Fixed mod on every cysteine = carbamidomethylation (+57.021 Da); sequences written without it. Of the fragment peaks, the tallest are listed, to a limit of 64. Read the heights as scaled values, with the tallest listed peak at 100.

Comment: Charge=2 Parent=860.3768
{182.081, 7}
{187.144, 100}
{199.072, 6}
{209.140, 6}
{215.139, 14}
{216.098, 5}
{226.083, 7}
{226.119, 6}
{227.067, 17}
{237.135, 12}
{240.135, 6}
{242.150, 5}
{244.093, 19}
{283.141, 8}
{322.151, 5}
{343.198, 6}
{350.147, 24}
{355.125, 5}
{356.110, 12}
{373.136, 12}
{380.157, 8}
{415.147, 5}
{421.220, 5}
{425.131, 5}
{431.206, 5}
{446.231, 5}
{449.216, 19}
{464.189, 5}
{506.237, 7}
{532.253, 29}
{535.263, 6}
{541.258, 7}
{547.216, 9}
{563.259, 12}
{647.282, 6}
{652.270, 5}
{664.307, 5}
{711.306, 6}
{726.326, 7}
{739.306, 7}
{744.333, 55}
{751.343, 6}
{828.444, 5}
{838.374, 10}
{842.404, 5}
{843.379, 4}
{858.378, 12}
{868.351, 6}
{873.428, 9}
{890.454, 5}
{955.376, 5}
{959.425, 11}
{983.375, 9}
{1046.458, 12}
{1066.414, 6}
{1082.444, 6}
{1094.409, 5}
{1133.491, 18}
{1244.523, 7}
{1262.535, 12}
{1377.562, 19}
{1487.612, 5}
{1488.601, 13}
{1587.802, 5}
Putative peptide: TIQDESSTNPDHVGGY
Assignment confidence: 99%
PTMs: none
Intensity explained: 67%
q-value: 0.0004
Measured neutral mass: 1718.739 Da
Peptide ends: one end was not made by the enzyme
Order not shown by the fragments: T1-I2, H12-G15
Fragment matches: 187.14: a(2), 744.33: y(7), 532.25: y(5), 350.15: PDH internal, 244.09: QD internal, 449.22: PDHV internal, 1377.56: y(13), 1133.49: y(11), 215.14: b(2), 1488.60: y(14)-17, 858.38: y(8), 1046.46: y(10), 237.14: HV internal, 373.14: QDE internal, 1262.54: y(12), 563.26: PDHVGG internal, 959.43: y(9), 506.24: PDHVG internal, 1244.52: y(12)-18, 182.08: y(1), 726.33: y(7)-18, 647.28: y(6), 209.14: HV-28 internal, 343.20: b(3), 464.19: NPDH internal, 242.15: IQ internal, 355.13: QDE-18 internal, 1487.61: y(14)-18, 216.10: TN internal

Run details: Taxon: Caenorhabditis elegans. Experimental condition: strain: syp-4::ha(ie29); gfp::cosa-1(meIs8); genotype: HA-tagged SYP-4, GFP-tagged COSA-1; material: meiotic nuclei from germline; time: young adult (48 hours after L1); medium: peptone-enriched nematode growth medium with E. coli OP50; treatment: bait: anti-HA antibody (SYP-4::HA); extract: anti-HA immunoprecipitation, in-gel digestion. The digestion used chymotrypsin.